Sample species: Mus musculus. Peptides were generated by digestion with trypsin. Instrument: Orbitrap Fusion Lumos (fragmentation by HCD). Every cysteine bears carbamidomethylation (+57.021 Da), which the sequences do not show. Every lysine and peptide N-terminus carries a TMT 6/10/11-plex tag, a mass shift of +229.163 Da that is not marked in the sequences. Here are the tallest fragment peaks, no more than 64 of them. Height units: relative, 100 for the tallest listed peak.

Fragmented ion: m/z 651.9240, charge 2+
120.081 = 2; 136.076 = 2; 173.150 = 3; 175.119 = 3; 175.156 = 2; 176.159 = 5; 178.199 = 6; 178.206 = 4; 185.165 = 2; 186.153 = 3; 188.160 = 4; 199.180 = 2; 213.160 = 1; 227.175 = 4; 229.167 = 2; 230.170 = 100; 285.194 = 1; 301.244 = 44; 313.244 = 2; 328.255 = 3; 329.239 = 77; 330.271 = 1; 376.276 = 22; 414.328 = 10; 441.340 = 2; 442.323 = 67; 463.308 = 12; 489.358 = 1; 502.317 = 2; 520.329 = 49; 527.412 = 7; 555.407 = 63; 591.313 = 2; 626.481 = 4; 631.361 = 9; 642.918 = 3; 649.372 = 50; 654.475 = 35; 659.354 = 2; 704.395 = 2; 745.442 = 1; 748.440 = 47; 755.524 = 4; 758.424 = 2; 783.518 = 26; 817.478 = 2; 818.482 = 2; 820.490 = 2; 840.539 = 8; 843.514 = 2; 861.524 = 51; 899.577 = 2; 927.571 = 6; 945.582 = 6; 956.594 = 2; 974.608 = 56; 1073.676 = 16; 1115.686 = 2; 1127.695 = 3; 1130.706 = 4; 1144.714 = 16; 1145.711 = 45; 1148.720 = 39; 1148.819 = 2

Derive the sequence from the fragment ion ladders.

For precursor m/z 651.9240 and charge 2+: neutral mass 1301.833 Da.

y ladder, read from the C-terminal end, beginning with water plus a proton (19.018):
y1 376.276: +357.258 = K(+229.16)
y2 463.308: +87.032 = S
y3 520.329: +57.021 = G
y4 649.372: +129.043 = E
y5 748.440: +99.068 = V
y6 861.524: +113.084 = L/I
y7 974.608: +113.084 = L/I
Subtract the last y ion from the whole peptide (MH+): 328.23 = V with the terminal +229.16

Starting from a proton (1.007), the b series reads from the N-terminus:
b1 329.239: +328.232 = V with the terminal +229.16
b2 442.323: +113.084 = L/I
b3 555.407: +113.084 = L/I
b4 654.475: +99.068 = V
b5 783.518: +129.043 = E
b6 840.539: +57.021 = G
b7 927.571: +87.032 = S
Beyond the last b ion, up to the whole peptide (MH+, less water): 357.26 = K(+229.16)

The peptide in the match is VILVEGSK, at 1301.832 Da by calculation. These steps cannot tell L from I.

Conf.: secure
Peaks accounted for: int. LV-CO at 185.165 | int. IL-CO at 199.180 | int. LV at 213.160 | int. IL at 227.175 | cleaved tag at 230.170 | a(1) at 301.244 | b(1) at 329.239 | y(1) at 376.276 | a(2) at 414.328 | b(2) at 442.323 | y(2) at 463.308 | y(3)-H2O at 502.317 | y(3) at 520.329 | a(3) at 527.412 | b(3) at 555.407 | a(4) at 626.481 | y(4)-H2O at 631.361 | precursor-H2O^2+ at 642.918 | y(4) at 649.372 | b(4) at 654.475 | y(5) at 748.440 | a(5) at 755.524 | b(5) at 783.518 | b(6) at 840.539 | y(6)-H2O at 843.514 | y(6) at 861.524 | a(7) at 899.577 | b(7) at 927.571 | y(7)-H2O at 956.594 | y(7) at 974.608